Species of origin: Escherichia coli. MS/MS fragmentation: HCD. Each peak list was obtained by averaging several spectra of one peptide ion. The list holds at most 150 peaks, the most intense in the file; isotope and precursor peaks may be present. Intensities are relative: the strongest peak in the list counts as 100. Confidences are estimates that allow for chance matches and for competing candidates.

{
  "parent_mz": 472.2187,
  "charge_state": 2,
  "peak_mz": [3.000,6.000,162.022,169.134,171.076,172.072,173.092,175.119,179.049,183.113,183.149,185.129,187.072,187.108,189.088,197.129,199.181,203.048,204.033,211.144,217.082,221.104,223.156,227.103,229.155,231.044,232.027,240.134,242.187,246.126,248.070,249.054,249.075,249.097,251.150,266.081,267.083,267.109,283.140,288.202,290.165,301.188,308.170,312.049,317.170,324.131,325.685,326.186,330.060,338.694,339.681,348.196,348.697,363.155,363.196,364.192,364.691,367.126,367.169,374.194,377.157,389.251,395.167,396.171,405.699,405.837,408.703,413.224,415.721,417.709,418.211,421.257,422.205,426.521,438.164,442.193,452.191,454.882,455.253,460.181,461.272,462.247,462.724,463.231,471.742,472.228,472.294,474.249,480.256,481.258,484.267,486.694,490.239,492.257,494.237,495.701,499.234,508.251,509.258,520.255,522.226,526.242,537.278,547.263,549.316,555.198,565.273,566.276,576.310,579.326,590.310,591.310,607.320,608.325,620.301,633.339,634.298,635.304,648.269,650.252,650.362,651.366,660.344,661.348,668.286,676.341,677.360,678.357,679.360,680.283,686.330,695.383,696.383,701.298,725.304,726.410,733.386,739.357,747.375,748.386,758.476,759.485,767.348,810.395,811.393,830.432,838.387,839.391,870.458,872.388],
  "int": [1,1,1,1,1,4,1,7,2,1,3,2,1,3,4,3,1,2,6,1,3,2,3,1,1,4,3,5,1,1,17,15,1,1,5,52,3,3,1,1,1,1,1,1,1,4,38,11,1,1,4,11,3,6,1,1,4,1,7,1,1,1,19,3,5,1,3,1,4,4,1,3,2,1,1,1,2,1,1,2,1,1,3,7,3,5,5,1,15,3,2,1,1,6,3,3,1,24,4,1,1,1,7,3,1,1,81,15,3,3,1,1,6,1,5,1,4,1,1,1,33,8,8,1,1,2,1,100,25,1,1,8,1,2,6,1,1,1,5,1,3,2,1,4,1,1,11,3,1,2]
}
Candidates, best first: {"AGEHIGIC(cam)S": "very strong"}
Elemental formula: C38H62N12O14S; Monoisotopic mass: 942.4229 Da; Intensity explained: 61%; Backbone bonds with an ion: 7 of 8; Protein match: D-tagatose-1,6-bisphosphate aldolase subunit GatZ (gatZ, P0C8J8); Taxon: Escherichia coli; Order not fixed by the main ion series: G2-E3
Identified fragments:
* 266.081 = y2
* 686.330 = y6
* 872.388 = y8
* 395.167 = b4
* 508.251 = b5
* 565.273 = b6
* 283.140 = b6++
* 678.357 = b7
* 339.681 = b7++
* 838.387 = b8
* 248.070 = y2-H2O
* 377.157 = b4-H2O
* 490.239 = b5-H2O
* 547.263 = b6-H2O
* 660.344 = b7-H2O
* 367.169 = a4
* 480.256 = a5
* 537.278 = a6
* 650.362 = a7
* 810.395 = a8
* 187.072 = internal GE
* 223.156 = internal HI-CO
* 249.097 = internal EH-H2O
* 251.150 = internal HI
* 267.109 = internal EH
* 308.170 = internal HIG
* 324.131 = internal GEH
* 421.257 = internal HIGI
* 249.075 = y2-H2O isotope
* 267.083 = y2 isotope
* 396.171 = b4 isotope
* 481.258 = a5 isotope
* 509.258 = b5 isotope
* 566.276 = b6 isotope
* 651.366 = a7 isotope
* 661.348 = b7-H2O isotope
* 679.360 = b7 isotope
* 811.393 = a8 isotope
* 839.391 = b8 isotope